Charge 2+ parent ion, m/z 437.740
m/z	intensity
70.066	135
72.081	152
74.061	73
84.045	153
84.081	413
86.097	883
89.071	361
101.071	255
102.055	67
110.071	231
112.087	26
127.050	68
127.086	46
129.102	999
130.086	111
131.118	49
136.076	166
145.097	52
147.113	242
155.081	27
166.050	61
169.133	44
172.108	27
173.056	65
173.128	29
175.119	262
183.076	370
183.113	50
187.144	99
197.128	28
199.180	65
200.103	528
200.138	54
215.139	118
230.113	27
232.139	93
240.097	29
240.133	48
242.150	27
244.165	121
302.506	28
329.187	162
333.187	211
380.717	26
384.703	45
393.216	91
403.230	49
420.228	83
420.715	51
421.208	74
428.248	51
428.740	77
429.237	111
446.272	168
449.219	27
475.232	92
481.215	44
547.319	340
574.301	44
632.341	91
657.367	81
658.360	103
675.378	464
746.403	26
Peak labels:
* 86.097 = immonium L/I
* 200.103 = b2
* 675.378 = y6
* 183.076 = b2-17
* 547.319 = y5
* 175.119 = y1
* 101.071 = immonium Q
* 333.187 = y3
* 446.272 = y4
* 329.187 = y6-18^2+
* 84.045 = immonium Q-17
* 215.139 = internal TL
* 187.144 = internal TL-28
* 232.139 = y2
* 393.216 = y7-18^2+
* 657.367 = y6-18
* 428.740 = precursor-18^2+
* 74.061 = immonium T
* 197.128 = internal TL-18
* 230.113 = internal QT
* 172.108 = a2
* 112.087 = immonium R-17
Best candidate: AQQTLTGR 0.99
Modified residues: none
Chemical formula: C35H63N13O13
Calculated mass: 873.4668 Da
Intensity explained: 49%
Bond coverage: 6 of 7
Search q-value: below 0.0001
Protein's organism: Nasonia vitripennis
Stretches of unproven order: A1-Q2

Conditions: Sampled organism(s): Nasonia vitripennis. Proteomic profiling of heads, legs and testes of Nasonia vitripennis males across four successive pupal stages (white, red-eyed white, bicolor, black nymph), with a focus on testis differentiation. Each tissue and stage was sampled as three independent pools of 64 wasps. Proteins were subjected to digestion with trypsin. MS used: Q Exactive HF.